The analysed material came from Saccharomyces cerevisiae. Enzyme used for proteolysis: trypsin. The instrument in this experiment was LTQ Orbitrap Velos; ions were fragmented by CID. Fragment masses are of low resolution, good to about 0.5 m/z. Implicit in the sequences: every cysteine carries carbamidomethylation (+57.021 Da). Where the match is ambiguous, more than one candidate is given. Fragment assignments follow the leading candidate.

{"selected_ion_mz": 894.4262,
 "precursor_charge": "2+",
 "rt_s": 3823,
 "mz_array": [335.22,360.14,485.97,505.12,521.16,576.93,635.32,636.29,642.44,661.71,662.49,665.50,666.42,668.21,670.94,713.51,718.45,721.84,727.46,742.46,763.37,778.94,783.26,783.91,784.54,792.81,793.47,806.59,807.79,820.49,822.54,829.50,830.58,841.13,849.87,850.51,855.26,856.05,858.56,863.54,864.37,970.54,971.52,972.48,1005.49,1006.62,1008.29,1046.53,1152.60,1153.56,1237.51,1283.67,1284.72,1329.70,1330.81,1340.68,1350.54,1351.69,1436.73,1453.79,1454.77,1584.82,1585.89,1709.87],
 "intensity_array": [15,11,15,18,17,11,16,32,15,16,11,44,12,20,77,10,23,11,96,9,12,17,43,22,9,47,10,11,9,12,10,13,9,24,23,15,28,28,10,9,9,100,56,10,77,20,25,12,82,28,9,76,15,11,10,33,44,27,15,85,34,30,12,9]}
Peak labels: 335.22 (y3+), 505.12 (y5+), 636.29 (y6+), 783.26 (y7+), 1153.56 (y10+), 635.32 (b6+), 763.37 (b7+), 1005.49 (b9+), 1152.60 (b10+), 576.93 (b10++), 1283.67 (b11+), 642.44 (b11++), 1340.68 (b12+), 670.94 (b12++), 1453.79 (b13+), 727.46 (b13++), 1584.82 (b14+), 1436.73 (y13+ or b13-NH3+), 1006.62 (b9+ 13C), 1284.72 (b11+ 13C), 1454.77 (b13+ 13C), 1585.89 (b14+ 13C)
Shortlist:
* HLTPADQELFMGIMNA	high
Theoretical neutral mass: 1786.8382 Da; Share of listed intensity explained: 51%; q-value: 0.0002; Source protein: Nonsense-mediated mRNA decay protein 5 (NMD5, P46970); Position in protein: 1033-1048; Precursor neutral mass: 1786.838 Da; Order not shown by the fragments: H1-D6, E8-L9, N15-A16